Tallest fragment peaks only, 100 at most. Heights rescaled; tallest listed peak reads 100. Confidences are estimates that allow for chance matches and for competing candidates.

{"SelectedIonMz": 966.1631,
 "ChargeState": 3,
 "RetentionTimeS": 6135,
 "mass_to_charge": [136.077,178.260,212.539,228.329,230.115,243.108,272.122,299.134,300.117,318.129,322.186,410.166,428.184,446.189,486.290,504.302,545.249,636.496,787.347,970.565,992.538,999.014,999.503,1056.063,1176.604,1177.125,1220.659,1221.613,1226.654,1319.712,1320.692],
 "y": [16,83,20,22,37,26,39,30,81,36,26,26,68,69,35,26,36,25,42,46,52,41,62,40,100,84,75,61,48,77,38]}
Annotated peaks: 992.538 y9 | 1220.659 y11 | 1319.712 y12 | 999.014 y19^2 | 1176.604 y23^2 | 318.129 b3 | 446.189 b4 | 545.249 b5 | 787.347 b8 | 300.117 b3-H2O | 428.184 b4-H2O | 243.108 int. GNA
Matches:
#1 [Acetyl]-SSTQVGNALSSSTTTLVDLSNSTVTQKK: 0.90
Calculated monoisotopic mass: 2895.4673 Da
Error: +0.1 ppm
Bonds covered: 8 of 27
Measured neutral mass: 2895.467 Da
Stretches of unproven order: S1-T3, G6-A8, S10-L16, D18-L19, S20-K28

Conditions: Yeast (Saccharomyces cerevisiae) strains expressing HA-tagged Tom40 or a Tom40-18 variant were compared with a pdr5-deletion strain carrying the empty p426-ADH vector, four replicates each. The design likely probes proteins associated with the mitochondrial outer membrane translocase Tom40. Sample details: organism: Saccharomyces cerevisiae. The peptides result from digestion with trypsin. How were the ions fragmented? By HCD.